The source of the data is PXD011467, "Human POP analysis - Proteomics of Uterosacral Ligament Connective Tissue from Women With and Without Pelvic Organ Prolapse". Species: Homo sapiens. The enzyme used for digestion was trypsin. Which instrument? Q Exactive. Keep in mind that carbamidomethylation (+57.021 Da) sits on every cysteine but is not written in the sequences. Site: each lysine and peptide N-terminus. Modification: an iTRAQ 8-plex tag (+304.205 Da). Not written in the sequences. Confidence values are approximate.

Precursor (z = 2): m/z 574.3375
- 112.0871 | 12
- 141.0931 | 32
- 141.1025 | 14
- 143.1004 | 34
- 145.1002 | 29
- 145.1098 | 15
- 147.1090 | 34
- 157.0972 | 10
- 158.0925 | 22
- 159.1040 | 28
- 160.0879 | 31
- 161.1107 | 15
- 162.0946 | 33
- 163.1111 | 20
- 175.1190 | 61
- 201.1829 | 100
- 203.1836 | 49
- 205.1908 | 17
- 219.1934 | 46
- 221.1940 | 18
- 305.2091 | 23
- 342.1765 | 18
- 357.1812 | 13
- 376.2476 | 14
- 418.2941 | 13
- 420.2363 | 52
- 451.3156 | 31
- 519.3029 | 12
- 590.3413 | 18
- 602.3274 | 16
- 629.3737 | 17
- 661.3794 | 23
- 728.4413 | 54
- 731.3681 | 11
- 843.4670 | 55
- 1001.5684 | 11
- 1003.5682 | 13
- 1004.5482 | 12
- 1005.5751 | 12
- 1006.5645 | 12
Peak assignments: y1 +R 175.1190; y6 629.3737; y7 +V 728.4413; b1 +D 420.2363; b2 +V 519.3029; b3 +A 590.3413; b4 +A 661.3794; y1-17 158.0925; y3-17 357.1812; immonium R-17 112.0871; intact tag 305.2091
Matches:
  DVAAIQAR	99%
Mods: only the fixed ones; Chemical formula: C42[13C]7H86N15[15N]O15; Intensity explained: 29%; Protein: Spectrin beta chain, erythrocytic (SPTB, P11277); Taxon: Homo sapiens; Order not shown by the fragments: I5-A7